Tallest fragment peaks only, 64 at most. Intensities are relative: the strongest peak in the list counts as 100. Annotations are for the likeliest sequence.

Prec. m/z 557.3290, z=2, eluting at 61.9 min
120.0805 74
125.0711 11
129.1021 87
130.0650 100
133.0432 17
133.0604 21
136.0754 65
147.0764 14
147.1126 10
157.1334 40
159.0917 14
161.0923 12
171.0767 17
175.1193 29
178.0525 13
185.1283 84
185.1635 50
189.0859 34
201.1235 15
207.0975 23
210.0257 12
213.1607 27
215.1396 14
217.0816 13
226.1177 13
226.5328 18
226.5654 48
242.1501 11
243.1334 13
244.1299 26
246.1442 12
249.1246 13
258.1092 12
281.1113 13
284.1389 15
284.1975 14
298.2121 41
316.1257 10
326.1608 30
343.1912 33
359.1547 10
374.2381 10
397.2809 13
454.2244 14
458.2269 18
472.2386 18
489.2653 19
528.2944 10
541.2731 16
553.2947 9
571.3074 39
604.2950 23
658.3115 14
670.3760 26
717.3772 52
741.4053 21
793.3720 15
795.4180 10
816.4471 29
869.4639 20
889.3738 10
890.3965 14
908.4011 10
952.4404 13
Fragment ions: {"147.08": "y1", "246.14": "y2", "374.24": "y3", "489.27": "y4", "604.30": "y5", "717.38": "y6", "816.45": "y7", "185.13": "b2", "298.21": "b3", "397.28": "b4", "472.24": "y4-NH3", "157.13": "a2", "284.20": "internal AIV", "359.15": "internal DDK", "458.23": "internal DDKV"}
Candidate: LAIVLDDKVQ (confidence 99%)
Precursor error: -0.6 ppm; Backbone bonds with an ion: 8 of 9; Source protein: Protein translocase subunit SecD (secD, H9UE72); Taxon: Fervidobacterium pennivorans; Neutral mass: 1112.643 Da

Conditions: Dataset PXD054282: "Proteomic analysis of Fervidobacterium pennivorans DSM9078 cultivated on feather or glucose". Sample source (organism): Fervidobacterium pennivorans DSM 9078. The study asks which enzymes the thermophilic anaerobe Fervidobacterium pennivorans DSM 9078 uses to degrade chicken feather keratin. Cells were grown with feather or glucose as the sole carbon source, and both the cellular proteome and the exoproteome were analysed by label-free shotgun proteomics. Conditions of this sample: strain: DSM 9078; genome: CP003260. Protease used: trypsin. Acquired on Orbitrap Exploris 480.